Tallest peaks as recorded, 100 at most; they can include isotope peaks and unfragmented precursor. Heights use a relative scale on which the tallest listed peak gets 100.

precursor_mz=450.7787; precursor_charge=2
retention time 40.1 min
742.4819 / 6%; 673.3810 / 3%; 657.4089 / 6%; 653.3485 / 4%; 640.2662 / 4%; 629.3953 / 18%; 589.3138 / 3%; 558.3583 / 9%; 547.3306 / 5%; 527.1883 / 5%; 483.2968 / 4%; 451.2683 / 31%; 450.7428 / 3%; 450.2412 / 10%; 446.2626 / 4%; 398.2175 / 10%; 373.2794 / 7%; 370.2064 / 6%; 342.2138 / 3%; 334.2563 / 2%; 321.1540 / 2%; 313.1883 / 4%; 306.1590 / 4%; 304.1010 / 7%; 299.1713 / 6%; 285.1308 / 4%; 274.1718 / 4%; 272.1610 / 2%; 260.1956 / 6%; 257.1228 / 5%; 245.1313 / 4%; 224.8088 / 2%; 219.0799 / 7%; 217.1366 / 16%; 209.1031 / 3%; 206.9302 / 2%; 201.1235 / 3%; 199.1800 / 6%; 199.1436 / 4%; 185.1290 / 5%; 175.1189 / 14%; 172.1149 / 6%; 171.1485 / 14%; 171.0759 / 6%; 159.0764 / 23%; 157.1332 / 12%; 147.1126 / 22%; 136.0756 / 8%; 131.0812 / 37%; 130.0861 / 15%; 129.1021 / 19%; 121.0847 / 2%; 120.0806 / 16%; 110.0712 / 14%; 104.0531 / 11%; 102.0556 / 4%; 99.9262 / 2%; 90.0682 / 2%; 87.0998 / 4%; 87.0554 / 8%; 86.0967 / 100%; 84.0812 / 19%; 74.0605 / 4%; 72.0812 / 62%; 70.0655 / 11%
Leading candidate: SALANALLK
Certainty: very strong, 99%
Alternatives: nothing close
Modified residues: none
Elemental formula: C40H73N11O12
Error: -1.3 ppm
Matched intensity: 46%
Bond coverage: 6 of 8
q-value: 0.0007
Order not shown by the fragments: S1-A2, N5-A6
Labelled peaks: 147.1126 y1 | 260.1956 y2 | 373.2794 y3 | 558.3583 y5 | 629.3953 y6 | 742.4819 y7 | 159.0764 b2 | 272.1610 b3 | 129.1021 y1-H2O | 130.0861 y1-NH3 | 131.0812 a2 | 257.1228 ANA internal | 299.1713 LAN internal | 370.2064 ALAN internal | 84.0812 imm K-NH3 | 86.0967 imm L/I | 87.0554 imm N | 87.0998 imm L/I 13C

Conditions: Organism(s): Maribacter sp. MAR_2009_72. Sample details: strain: MAR_2009_72 (DSM 29384); material: cells; medium: HaHa_100V with 0.3 g/L casamino acids; treatment: galactose; dose: 2 g/L; time: harvest at OD600 0.25. The proteins had been digested by trypsin. Instrument: Q Exactive HF; fragmentation: HCD.